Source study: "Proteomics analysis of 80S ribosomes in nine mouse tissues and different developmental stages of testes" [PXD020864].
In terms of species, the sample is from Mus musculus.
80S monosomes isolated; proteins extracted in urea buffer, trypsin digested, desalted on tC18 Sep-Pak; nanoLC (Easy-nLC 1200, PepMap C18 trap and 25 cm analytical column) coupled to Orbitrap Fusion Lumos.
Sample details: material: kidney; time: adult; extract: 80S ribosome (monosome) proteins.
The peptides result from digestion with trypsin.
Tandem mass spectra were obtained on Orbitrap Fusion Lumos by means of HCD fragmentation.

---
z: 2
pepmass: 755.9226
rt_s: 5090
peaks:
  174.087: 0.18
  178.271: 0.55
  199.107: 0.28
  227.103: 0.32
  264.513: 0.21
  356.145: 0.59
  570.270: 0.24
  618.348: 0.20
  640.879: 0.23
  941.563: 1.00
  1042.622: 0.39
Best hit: PEELTPLILETQK
ID confidence: very likely
Alternatives: none
Precursor mass error: +1.1 ppm
Backbone bonds with an ion: 5 of 12
Neutral mass: 1509.831 Da
Specificity: one end was not made by the enzyme
Identified fragments:
199.11: a2
227.10: b2
356.15: b3
570.27: b5
618.35: y5
941.56: y8
1042.62: y9